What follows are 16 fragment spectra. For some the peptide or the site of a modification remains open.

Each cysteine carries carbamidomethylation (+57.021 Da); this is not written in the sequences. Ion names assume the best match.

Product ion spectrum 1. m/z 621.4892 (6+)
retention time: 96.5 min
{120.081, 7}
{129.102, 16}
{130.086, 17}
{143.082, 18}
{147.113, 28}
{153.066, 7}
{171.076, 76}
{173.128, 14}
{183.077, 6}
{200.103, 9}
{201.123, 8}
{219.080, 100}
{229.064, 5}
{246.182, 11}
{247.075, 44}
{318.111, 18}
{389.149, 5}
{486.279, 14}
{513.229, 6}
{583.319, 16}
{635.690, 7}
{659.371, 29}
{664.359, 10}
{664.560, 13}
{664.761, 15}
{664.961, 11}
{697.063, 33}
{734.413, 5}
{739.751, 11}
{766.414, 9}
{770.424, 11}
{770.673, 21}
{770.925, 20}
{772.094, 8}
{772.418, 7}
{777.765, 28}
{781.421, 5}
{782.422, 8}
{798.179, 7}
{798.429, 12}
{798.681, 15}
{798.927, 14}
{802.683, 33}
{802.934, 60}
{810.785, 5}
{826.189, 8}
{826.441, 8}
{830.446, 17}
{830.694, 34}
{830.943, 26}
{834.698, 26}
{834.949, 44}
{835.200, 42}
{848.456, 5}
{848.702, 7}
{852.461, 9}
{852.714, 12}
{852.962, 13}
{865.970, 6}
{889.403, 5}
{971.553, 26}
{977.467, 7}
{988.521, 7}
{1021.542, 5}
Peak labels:
- y1, 147.11
- y2, 246.18
- y8, 971.55
- y8^2, 486.28
- y10^2, 583.32
- y16^3, 635.69
- y17^3, 659.37
- y18^3, 697.06
- y19^3, 739.75
- y20^3, 777.77
- y21^3, 810.79
- b2, 247.08
- b3, 318.11
- b4, 389.15
- y1-18, 129.10
- y1-17, 130.09
- b2-18, 229.06
- a2, 219.08
Candidates, best first:
#1 DMAAQEYRVTEVNQLAERLVLEGHPERETIVK: 0.90
Bonds covered: 13 of 31

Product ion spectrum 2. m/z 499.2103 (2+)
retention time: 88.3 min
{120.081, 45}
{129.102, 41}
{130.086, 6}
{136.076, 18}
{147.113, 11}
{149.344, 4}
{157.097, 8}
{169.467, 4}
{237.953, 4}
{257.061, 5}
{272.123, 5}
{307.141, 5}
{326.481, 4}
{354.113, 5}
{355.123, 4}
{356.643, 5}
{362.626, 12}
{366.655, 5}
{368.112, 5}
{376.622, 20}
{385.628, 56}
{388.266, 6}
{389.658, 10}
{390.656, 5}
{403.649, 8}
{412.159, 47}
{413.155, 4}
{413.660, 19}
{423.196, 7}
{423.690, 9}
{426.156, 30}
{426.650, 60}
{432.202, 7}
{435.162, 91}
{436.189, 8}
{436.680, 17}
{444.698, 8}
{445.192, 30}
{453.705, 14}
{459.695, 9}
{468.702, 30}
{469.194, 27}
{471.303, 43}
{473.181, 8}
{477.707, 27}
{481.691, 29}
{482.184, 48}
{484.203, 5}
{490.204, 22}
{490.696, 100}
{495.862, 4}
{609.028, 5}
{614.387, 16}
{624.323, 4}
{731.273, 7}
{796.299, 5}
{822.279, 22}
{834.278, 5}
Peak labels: no ion series assigned
Candidates, best first: unassigned

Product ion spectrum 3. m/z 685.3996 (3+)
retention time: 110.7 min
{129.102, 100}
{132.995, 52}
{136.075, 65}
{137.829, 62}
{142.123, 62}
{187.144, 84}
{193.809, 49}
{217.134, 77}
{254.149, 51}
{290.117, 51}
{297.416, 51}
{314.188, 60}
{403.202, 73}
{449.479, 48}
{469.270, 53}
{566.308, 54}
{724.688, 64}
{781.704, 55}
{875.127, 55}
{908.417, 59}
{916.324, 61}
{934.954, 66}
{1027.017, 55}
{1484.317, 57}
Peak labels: no ion series assigned
Candidates, best first: unidentified

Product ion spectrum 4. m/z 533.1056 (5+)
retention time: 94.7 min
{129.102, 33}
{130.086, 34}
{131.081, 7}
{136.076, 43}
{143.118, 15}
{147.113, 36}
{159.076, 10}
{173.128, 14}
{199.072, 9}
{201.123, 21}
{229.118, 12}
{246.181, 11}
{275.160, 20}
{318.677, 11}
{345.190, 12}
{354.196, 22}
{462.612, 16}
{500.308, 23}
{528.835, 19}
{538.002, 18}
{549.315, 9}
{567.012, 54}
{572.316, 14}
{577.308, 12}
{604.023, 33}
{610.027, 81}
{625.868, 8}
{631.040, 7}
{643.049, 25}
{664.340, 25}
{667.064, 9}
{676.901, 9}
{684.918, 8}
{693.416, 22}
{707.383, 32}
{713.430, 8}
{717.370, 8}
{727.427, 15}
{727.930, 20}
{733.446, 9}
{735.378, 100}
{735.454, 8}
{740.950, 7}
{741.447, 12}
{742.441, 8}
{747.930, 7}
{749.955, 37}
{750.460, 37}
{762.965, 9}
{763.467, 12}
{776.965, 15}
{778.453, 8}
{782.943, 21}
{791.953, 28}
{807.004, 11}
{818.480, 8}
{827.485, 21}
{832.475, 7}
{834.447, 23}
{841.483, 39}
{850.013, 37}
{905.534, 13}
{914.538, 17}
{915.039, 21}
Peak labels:
- y1, 147.11
- y2, 246.18
- y9^2, 528.84
- y12^2, 693.42
- y12^3, 462.61
- y13^2, 749.96
- y13^3, 500.31
- y14^3, 538.00
- y15^2, 850.01
- y15^3, 567.01
- y16^2, 914.54
- y16^3, 610.03
- y17^3, 643.05
- b5, 577.31
- b6, 664.34
- b7, 735.38
- b8, 834.45
- y1-18, 129.10
- y1-17, 130.09
- y13-18^2, 740.95
- y13-17^2, 741.45
- y16-18^2, 905.53
- b7-18, 717.37
- a5, 549.32
- a7, 707.38
- SA-28 internal, 131.08
- SA internal, 159.08
- SI-28 internal, 173.13
- SI internal, 201.12
- VE internal, 229.12
- Imm-Y, 136.08
- y13^2 iso1, 750.46
- y16^2 iso1, 915.04
Candidates, best first:
#1 YTRGVSAVESILTLDRLRQSVAVK: 0.90
Bonds covered: 11 of 23

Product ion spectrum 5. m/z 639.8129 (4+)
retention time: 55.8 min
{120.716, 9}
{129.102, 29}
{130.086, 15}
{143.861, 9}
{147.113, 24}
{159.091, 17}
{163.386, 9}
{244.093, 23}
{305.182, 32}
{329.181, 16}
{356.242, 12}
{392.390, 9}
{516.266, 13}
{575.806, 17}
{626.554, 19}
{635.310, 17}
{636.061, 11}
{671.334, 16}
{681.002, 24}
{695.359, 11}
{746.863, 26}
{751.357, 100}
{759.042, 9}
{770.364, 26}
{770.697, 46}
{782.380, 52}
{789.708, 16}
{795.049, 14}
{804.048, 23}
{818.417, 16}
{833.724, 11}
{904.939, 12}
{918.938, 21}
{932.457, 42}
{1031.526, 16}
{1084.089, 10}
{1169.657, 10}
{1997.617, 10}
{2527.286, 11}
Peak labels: no ion series assigned
Candidates, best first: no peptide assigned

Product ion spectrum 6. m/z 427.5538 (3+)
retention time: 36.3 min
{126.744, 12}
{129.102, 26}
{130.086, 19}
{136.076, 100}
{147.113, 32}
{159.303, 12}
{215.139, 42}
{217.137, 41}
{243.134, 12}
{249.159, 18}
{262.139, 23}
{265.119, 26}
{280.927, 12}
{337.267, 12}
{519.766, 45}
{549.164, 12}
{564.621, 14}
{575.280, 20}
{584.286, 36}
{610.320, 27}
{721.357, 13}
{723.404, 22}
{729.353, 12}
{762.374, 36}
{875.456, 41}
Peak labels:
- y1, 147.11
- y2, 262.14
- y6, 762.37
- y7, 875.46
- y8^2, 519.77
- y9^2, 584.29
- b2, 243.13
- y1-18, 129.10
- y1-17, 130.09
- y9-18^2, 575.28
- a2, 215.14
- Imm-Y, 136.08
Candidates, best first:
#1 LEYLNRTEDK: 0.98
Bonds covered: 6 of 9

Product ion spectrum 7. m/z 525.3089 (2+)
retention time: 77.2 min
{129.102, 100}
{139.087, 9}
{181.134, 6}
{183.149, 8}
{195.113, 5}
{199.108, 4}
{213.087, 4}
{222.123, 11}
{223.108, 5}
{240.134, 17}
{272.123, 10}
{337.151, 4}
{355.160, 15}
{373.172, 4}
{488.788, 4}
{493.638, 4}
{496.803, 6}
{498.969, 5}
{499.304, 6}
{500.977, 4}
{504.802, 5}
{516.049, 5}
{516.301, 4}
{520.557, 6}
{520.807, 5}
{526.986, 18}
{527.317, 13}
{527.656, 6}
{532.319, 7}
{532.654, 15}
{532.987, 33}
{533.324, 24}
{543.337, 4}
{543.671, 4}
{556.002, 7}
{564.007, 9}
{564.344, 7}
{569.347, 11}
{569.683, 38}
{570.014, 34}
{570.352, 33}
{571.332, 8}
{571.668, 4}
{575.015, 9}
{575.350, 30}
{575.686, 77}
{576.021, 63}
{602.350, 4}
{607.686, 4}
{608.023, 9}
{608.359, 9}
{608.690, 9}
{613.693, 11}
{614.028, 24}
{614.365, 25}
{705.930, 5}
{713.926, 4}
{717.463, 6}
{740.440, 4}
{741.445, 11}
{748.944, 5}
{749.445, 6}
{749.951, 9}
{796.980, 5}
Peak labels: no ion series assigned
Candidates, best first: no confident match

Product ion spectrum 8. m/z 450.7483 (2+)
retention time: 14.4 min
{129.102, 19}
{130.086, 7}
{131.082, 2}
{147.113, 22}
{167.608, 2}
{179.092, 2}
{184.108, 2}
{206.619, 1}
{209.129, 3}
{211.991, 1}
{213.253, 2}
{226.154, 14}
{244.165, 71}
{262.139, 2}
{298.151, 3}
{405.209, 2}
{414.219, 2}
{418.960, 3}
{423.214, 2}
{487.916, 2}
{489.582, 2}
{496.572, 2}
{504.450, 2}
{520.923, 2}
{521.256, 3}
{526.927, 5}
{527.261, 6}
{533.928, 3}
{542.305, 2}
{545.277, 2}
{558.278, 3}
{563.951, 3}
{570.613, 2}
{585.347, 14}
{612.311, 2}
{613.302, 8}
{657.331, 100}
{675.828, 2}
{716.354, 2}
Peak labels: no ion series assigned
Candidates, best first: unknown

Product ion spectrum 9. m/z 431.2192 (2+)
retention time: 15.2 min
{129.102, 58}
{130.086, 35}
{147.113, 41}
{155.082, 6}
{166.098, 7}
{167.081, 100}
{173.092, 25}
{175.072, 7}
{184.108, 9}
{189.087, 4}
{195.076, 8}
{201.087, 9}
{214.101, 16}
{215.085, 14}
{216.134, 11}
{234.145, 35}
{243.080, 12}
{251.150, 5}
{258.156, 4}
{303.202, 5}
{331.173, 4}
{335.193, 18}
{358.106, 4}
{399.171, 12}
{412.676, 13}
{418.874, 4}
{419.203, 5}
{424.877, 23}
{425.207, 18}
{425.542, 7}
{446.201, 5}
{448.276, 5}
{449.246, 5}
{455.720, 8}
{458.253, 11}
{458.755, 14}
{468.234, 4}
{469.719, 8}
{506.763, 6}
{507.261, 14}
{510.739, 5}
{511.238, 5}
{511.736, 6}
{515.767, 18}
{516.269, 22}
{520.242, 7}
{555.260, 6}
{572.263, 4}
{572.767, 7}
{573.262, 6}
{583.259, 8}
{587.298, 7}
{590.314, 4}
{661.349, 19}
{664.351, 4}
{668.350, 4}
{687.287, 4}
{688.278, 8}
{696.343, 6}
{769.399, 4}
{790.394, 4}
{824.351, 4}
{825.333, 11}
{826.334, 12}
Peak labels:
- y1, 147.11
- y3, 303.20
- y6, 590.31
- y7, 661.35
- y8, 790.39
- b2, 201.09
- y1-18, 129.10
- y1-17, 130.09
- a2, 173.09
Candidates, best first:
#1 AEADTAGVK: 0.85
Bonds covered: 5 of 8

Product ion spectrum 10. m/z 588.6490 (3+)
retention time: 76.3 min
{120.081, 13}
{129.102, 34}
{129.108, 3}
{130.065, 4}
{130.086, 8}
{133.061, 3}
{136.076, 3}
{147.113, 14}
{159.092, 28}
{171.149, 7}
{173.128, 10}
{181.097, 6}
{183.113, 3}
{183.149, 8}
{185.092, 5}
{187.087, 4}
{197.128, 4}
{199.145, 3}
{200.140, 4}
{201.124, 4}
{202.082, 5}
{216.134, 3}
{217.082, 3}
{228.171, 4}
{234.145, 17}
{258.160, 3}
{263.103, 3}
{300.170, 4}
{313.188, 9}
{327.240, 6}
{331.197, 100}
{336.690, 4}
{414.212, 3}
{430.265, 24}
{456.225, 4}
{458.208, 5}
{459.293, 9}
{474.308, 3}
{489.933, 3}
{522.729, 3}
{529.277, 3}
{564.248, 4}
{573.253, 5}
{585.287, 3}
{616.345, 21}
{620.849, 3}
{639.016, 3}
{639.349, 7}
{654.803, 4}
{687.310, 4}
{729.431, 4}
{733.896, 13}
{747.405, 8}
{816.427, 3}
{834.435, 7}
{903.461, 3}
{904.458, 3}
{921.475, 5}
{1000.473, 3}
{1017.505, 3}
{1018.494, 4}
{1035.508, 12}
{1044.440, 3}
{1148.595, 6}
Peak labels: no ion series assigned
Candidates, best first: not identified

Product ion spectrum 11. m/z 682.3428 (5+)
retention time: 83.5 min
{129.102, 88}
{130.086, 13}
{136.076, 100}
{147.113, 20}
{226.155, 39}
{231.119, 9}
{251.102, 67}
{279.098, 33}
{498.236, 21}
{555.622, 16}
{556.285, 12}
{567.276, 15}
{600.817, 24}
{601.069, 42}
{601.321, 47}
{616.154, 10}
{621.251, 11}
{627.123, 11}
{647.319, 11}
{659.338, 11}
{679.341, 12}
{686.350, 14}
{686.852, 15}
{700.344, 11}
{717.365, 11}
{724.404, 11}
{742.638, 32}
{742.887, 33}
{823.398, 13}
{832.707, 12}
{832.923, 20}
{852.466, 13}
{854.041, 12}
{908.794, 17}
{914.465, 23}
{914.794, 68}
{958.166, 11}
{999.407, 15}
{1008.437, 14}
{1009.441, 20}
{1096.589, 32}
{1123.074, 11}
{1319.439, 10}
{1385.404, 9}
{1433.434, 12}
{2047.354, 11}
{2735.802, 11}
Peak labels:
- y1, 147.11
- y4, 498.24
- y6, 724.40
- y7, 852.47
- y9, 1096.59
- y14^2, 832.92
- y14^3, 555.62
- y23^3, 914.47
- y27^5, 659.34
- b2, 279.10
- b8, 1008.44
- y1-18, 129.10
- y1-17, 130.09
- a2, 251.10
- PKPED internal, 567.28
- Imm-Y, 136.08
- y23^3 iso1, 914.79
Candidates, best first:
#1 DYYPKPEDLREHTVSHDTKPFQLLMGYK: 0.90
Bonds covered: 10 of 27

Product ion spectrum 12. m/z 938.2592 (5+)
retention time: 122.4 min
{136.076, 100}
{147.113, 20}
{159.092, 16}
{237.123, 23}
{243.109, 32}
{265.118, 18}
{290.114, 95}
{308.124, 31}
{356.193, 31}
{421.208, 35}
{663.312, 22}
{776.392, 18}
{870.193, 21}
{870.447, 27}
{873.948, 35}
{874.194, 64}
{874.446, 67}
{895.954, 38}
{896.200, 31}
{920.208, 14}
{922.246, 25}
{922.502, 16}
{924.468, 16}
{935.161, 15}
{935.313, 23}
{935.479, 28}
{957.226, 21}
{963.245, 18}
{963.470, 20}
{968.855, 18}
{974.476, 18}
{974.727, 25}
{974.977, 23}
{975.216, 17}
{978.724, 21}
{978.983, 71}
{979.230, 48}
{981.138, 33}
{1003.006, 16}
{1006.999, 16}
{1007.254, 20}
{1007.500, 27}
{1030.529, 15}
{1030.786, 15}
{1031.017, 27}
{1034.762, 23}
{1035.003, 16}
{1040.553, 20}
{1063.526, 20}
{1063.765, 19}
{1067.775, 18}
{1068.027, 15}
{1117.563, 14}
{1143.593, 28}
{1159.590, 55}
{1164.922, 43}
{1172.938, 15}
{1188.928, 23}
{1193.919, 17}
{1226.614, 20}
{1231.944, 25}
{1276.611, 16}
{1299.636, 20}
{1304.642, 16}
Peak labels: no ion series assigned
Candidates, best first: not identified

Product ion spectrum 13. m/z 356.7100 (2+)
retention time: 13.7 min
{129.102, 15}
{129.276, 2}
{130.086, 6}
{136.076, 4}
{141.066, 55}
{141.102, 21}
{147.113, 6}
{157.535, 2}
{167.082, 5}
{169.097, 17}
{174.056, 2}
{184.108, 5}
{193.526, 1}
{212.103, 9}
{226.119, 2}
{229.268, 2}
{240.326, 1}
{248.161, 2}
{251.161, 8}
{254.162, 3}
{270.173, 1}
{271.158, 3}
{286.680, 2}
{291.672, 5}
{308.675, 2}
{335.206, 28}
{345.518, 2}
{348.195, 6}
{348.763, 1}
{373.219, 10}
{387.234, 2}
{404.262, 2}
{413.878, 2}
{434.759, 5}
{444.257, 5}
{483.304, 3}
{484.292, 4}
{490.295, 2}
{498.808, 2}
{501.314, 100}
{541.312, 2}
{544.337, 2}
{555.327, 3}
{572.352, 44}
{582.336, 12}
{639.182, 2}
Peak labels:
- y1, 147.11
- y2, 248.16
- y3, 404.26
- y4, 501.31
- y4^2, 251.16
- b3, 212.10
- y1-18, 129.10
- y1-17, 130.09
- y3-17, 387.23
- y4-18, 483.30
- y4-17, 484.29
- a3, 184.11
- prec-17^2, 348.20
Candidates, best first:
#1 GGPPRTK: 0.65

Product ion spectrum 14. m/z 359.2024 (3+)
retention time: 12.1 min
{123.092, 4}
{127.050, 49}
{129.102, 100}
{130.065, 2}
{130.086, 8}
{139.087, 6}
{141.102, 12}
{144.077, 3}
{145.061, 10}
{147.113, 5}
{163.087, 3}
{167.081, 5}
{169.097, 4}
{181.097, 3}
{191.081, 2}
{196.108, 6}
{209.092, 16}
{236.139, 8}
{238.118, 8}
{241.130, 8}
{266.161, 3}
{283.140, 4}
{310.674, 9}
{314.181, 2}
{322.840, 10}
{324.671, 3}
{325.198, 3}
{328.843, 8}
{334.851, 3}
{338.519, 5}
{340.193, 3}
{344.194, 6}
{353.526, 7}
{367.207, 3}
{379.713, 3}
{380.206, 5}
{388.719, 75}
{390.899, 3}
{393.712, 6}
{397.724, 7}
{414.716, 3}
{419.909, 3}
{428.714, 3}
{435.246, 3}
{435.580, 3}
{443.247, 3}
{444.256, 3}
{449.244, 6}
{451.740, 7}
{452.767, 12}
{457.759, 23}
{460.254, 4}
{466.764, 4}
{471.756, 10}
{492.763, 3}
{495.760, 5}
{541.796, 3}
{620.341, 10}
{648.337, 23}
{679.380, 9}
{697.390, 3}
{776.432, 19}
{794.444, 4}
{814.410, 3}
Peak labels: no ion series assigned
Candidates, best first: no reliable match

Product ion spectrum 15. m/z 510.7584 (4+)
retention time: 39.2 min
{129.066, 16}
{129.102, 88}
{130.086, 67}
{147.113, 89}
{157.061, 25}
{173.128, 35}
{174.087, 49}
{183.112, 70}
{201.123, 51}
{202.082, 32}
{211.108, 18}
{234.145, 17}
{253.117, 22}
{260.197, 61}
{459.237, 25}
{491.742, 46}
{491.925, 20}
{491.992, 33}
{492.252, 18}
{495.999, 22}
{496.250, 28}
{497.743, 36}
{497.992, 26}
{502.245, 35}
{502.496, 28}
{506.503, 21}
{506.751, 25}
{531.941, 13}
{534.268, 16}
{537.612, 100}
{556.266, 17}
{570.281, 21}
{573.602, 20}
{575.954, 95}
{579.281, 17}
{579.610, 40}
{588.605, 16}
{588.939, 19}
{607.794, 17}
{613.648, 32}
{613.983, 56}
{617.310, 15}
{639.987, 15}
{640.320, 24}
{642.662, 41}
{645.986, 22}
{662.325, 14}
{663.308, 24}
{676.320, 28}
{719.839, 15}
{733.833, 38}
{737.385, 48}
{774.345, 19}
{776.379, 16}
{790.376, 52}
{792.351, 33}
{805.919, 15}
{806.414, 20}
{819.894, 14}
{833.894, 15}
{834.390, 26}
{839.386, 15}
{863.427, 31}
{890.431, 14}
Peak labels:
- y1, 147.11
- y2, 260.20
- y7^2, 459.24
- y12^2, 737.39
- y12^3, 491.93
- y13^2, 805.92
- y13^3, 537.61
- y14^2, 863.43
- y14^3, 575.95
- y15^3, 613.65
- y16^3, 642.66
- b2, 202.08
- y1-18, 129.10
- y1-17, 130.09
- a2, 174.09
- prec-17^4, 506.50
- prec-17^4 iso1, 506.75
- y15^3 iso1, 613.98
- y13^2 iso1, 806.41
Candidates, best first:
#1 NSLDHASRLEERENELK: 0.95
Bonds covered: 8 of 16

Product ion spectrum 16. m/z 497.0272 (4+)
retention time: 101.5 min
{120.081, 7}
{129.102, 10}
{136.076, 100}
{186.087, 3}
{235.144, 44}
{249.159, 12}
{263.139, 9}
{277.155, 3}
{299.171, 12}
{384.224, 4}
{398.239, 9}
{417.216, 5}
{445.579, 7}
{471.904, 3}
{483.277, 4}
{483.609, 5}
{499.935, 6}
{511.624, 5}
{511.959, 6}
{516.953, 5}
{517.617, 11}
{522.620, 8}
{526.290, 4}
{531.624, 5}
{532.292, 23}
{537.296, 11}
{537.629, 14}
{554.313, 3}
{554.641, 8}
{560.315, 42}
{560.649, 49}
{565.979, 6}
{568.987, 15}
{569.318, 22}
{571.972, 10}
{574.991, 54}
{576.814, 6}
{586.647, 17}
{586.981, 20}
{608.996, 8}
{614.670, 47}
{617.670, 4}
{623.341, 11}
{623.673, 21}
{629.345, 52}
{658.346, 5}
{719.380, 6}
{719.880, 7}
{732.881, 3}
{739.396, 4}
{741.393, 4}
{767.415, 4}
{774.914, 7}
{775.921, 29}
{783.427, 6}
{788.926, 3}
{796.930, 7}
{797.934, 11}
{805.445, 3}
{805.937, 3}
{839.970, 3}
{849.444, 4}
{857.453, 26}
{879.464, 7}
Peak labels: no ion series assigned
Candidates, best first: no confident match

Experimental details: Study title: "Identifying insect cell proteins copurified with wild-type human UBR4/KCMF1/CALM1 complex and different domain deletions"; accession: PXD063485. The biological material was derived from Trichoplusia ni. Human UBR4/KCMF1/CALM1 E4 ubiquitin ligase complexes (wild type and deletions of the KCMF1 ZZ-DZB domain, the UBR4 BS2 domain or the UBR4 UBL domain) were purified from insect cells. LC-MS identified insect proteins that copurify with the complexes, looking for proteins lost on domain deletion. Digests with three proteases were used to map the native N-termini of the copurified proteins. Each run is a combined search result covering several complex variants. For digestion, trypsin was used. Recorded with HCD fragmentation (instrument: Orbitrap Exploris 480).